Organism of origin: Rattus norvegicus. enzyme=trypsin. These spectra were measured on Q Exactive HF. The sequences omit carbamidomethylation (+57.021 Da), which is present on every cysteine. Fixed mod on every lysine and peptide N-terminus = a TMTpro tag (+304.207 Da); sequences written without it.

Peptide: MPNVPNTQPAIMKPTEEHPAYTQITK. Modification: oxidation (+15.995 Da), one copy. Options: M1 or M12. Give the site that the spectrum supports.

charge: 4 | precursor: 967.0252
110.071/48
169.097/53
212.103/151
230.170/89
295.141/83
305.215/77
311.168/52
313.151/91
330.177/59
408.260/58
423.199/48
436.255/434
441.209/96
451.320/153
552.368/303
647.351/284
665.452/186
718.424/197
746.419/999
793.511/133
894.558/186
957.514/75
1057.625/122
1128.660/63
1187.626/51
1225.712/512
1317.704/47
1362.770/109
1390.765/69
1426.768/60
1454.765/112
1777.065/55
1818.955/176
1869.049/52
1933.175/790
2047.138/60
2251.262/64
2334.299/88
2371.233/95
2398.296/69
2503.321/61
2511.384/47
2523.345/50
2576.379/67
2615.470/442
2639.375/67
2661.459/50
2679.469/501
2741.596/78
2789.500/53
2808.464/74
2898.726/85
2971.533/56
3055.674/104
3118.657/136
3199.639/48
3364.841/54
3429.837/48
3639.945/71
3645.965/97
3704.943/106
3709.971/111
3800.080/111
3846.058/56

The site that agrees with b1 at 436.255, b3 at 647.351 and y18 at 2679.469 is M12 and not M1. M12 carries the modification: MPNVPNTQPAIM[+15.9949]KPTEEHPAYTQITK.

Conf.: near certain
Peaks accounted for:
ion	m/z
y1	451.320
y2	552.368
y3	665.452
y4	793.511
y5	894.558
y6	1057.625
y7	1128.660
y8	1225.712
y9	1362.770
y13	1818.955
y14	2251.262
y15	2398.296
y16	2511.384
y18	2679.469
y25	3429.837
b1	436.255
b3	647.351
b4	746.419
b6	957.514
b13	2047.138
b17	2503.321
b20	2808.464
b21	2971.533
y15-CH4SO	2334.299
y18-CH4SO	2615.470
y18-H2O	2661.459
y19-H2O	2789.500
y22-CH4SO	3055.674
b18-CH4SO	2576.379
a1	408.260
a4	718.424
internal PA	169.097
internal PN	212.103
internal PNT-H2O	295.141
internal PNT	313.151
internal PNTQ	441.209
imm. H	110.071
whole tag	305.215